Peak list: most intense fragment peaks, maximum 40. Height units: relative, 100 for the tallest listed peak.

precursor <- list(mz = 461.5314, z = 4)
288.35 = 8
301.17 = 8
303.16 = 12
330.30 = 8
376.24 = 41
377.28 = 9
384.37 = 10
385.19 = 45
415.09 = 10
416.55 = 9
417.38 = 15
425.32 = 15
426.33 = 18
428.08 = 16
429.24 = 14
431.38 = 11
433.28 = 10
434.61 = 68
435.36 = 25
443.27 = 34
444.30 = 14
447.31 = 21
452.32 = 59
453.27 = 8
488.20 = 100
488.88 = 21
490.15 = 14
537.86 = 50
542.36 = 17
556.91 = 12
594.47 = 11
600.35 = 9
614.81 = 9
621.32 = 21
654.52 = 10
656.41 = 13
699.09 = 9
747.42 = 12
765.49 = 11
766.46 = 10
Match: (tmt)-AAAVNIVPTTTGAAK(tmt) 99%
Mods: a TMT 6/10/11-plex tag on the N-terminus and a TMT 6/10/11-plex tag on K15; Explained intensity: 55%; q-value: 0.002; Order not shown by the fragments: P8-T11, G12-A13
Fragment assignments: 488.20 is y8²⁺; 434.61 is b7²⁺; 537.86 is y9²⁺; 385.19 is b6²⁺; 376.24 is y1; 443.27 is b3; 447.31 is y2; 542.36 is b4; 656.41 is b5; 594.47 is y10²⁺; 654.52 is b12-H2O²⁺; 699.09 is b13²⁺; 377.28 is y1 isotope; 301.17 is b1; 288.35 is y4²⁺

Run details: Sample origin: Synechococcus elongatus PCC 7942 = FACHB-805. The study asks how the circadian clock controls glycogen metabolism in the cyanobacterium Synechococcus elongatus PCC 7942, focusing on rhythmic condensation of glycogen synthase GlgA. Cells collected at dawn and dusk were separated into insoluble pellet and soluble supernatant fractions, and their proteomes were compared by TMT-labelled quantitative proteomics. Sample conditions: strain: PCC 7942; time: dusk; extract: soluble supernatant fraction. The peptides come from proteins digested with trypsin. Acquired on Orbitrap Fusion Lumos with CID. Fragment tolerance: 0.5 m/z.